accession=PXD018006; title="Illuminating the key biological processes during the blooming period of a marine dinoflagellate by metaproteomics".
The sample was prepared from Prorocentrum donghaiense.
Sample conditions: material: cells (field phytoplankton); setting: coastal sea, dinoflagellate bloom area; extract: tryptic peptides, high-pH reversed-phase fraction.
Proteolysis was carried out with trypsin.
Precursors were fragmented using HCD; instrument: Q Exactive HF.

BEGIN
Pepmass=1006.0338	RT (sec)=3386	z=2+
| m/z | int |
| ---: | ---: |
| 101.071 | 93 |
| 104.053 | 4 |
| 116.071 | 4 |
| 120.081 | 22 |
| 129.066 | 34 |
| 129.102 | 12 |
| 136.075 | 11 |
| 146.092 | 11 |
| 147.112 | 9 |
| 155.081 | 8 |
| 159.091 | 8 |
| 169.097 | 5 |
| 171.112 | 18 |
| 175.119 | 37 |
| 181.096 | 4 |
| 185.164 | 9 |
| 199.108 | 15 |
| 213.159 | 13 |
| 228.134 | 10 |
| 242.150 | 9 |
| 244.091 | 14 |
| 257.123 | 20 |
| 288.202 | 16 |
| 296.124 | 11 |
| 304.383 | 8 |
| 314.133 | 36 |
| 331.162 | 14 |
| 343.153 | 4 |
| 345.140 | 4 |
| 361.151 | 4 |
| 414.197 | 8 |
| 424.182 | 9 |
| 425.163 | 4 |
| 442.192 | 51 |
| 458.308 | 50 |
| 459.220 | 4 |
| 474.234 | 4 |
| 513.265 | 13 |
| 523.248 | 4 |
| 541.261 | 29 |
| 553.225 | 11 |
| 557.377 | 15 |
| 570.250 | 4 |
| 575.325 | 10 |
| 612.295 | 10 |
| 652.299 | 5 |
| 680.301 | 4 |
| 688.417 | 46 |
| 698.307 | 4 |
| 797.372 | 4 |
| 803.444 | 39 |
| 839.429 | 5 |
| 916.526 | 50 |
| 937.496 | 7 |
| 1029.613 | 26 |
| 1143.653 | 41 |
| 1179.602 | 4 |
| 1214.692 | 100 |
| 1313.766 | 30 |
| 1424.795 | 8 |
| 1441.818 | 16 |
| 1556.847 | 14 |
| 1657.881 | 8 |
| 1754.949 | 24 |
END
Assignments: y1 +R = 175.119, y2 +I = 288.202, y4 +GL = 458.308, y5 +V = 557.377, y6 +M = 688.417, y7 +D = 803.444, y8 +L = 916.526, y9 +L = 1029.613, y10 +N = 1143.653, y11 +A = 1214.692, y12 +V = 1313.766, y13 +Q = 1441.818, y14 +D = 1556.847, y15 +T = 1657.881, y16 +P = 1754.949, b2 +GA = 129.066, b3 +Q = 257.123, b6 +PTD = 570.250, b7 +Q = 698.307, b8 +V = 797.372, y13-NH3 = 1424.795, b6-NH3 = 553.225, b7-H2O = 680.301, a2 = 101.071, internal-VA = 171.112, internal-PT-H2O = 181.096, internal-PT = 199.108, internal-QV = 228.134, internal-DQ = 244.091, internal-PTD-H2O = 296.124, internal-PTD = 314.133, internal-TDQ = 345.140, internal-DQVA = 414.197, internal-QPTD = 442.192, internal-PTDQV = 541.261, internal-PTDQVA = 612.295, Imm-M = 104.053
Call: GAQPTDQVANLLDMVGLIR (99%)
Mods: none
Error: -1.9 ppm
Explained intensity: 81%
Bond coverage: 16 of 18
Precursor neutral mass: 2010.053 Da